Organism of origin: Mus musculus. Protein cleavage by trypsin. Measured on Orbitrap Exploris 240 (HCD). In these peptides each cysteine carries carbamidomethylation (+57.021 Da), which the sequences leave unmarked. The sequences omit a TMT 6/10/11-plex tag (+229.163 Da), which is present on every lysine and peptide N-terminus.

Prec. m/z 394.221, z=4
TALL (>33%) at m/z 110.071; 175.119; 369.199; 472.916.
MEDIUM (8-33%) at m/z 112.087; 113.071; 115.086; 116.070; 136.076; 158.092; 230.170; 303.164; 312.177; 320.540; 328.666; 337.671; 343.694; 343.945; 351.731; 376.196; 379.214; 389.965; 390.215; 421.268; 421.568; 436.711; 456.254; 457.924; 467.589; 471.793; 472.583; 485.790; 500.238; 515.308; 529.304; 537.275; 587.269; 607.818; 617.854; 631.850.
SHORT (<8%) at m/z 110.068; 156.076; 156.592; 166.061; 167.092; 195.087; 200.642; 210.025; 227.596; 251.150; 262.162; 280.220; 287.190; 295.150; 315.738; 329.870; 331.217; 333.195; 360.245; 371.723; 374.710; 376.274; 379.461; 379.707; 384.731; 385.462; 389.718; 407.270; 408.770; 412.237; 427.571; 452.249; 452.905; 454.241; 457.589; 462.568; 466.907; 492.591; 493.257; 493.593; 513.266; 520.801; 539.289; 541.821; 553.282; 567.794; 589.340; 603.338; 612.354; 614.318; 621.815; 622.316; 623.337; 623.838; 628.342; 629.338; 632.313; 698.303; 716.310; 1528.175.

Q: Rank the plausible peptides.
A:
1. KDRESMGHR (prob. 99%)

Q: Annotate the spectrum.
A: Imm-H 110.07, y(1) 175.12, y(3) 369.20, b(7)^2 631.85, b(2)^2 351.73, b(4)-NH3^2 485.79, b(5)-NH3^2 529.30, b(3)-NH3^2 421.27, y(1)-NH3 158.09, Imm-R-NH3 112.09, precursor-NH3^4 389.97, cleaved tag 230.17, b(7)^3 421.57, y(4) 500.24, y(5) 587.27, y(2) 312.18, y(7)^2 436.71, precursor-NH3^4+i 390.22, y(6) 716.31, int(GH) 195.09, b(6)^2 603.34, y(2)^2 156.59, precursor-H2O^4 389.72, int(GH-CO) 167.09, b(7)-NH3^2+i 623.84, b(4)^3 329.87, b(7)-NH3^2 623.34, y(6)-H2O 698.30, y(2)-NH3 295.15

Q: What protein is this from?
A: Heterogeneous nuclear ribonucleoprotein F (Hnrnpf, Q9Z2X1), residues 73 to 81.

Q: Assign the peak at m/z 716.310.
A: m/z: 716.310 | Ion: y(6) | Description: the last 6 residues (ESMGHR), charge 1+